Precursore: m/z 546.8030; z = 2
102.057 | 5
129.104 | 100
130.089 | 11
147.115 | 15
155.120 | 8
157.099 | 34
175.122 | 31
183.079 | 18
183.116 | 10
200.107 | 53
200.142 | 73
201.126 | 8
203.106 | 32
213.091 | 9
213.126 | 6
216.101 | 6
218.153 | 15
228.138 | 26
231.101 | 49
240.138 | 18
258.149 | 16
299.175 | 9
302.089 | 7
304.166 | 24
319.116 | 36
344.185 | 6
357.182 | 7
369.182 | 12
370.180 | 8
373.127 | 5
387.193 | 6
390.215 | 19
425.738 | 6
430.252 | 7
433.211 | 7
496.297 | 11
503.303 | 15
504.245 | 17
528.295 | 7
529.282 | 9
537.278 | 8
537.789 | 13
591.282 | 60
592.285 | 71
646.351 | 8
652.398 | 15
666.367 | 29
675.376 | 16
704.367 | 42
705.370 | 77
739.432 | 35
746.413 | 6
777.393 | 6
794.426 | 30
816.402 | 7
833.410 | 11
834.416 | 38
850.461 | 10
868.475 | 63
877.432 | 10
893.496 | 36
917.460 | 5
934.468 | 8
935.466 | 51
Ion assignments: y1 = 175.12 | y4 = 390.22 | y5 = 503.30 | y6 = 666.37 | y7 = 794.43 | y8 = 893.50 | b2 = 200.11 | b3 = 299.18 | y7-NH3 = 777.39 | b2-NH3 = 183.08
Best candidate: AQVQYIGTGR
Posterior probability: 99%
Mods: none | Monoisotopic mass: 1091.5724 Da | Mass error: +17.5 ppm | Cleavages seen: 6 of 9 | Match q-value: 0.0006 | Observed mass: 1091.591 Da
Probable second peptide in the scan: GVTELSAEER (2+, m/z 545.78): b2 = 157.10 | b3 = 258.15 | y2 = 304.17 | b4 = 387.19 | y3 = 433.21 | y4 = 504.25 | y5 = 591.28 | y6 = 704.37 | y7 = 833.41 | y8 = 934.47

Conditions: Experimental condition: material: bacterial cells; medium: meat simulation medium; time: exponential growth phase. Peptides were produced with trypsin as the protease. Which instrument and fragmentation? Q Exactive HF-X and HCD.